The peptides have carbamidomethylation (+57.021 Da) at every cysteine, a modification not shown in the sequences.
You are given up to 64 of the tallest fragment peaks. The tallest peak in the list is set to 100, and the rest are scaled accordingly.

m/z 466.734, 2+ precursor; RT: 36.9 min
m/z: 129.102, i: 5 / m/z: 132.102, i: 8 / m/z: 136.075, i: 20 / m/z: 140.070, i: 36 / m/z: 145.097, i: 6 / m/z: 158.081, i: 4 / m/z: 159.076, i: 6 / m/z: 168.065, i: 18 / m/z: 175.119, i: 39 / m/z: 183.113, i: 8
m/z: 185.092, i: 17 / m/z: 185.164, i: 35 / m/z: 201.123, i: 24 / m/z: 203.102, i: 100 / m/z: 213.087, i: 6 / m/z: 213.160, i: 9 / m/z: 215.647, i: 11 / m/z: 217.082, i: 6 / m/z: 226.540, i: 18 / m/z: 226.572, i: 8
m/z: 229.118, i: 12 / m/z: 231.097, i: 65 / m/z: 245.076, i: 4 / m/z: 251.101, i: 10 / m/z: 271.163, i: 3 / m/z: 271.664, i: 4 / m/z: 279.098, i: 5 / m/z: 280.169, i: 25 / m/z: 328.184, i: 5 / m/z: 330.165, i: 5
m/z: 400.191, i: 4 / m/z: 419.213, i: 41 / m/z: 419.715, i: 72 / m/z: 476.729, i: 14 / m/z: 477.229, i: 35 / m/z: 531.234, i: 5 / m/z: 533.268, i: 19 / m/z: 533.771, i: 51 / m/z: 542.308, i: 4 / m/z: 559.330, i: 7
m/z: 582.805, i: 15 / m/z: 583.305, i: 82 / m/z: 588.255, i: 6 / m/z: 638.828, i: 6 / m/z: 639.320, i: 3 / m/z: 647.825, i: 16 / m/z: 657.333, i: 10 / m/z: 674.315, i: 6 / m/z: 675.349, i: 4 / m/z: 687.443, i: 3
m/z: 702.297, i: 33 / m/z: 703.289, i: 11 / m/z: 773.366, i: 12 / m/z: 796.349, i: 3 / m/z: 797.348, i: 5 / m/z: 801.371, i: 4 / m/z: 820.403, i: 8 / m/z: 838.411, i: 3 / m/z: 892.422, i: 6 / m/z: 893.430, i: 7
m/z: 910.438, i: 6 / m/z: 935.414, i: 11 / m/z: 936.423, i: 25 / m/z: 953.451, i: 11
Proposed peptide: RNEMGNVL
ID confidence: 0.70
Interpreted peaks:
y1 132.102
y2-18 213.160
y3-17 328.184
b3 400.191
b4 531.234
y5 533.268
b5 588.255
b6 702.297
a7 773.366
b7 801.371

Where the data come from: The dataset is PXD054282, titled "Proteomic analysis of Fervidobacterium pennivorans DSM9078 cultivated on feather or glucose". This sample is of Fervidobacterium pennivorans DSM 9078 origin. The sample: strain: DSM 9078; genome: CP003260. The digest was prepared with trypsin. Which instrument? Orbitrap Exploris 480.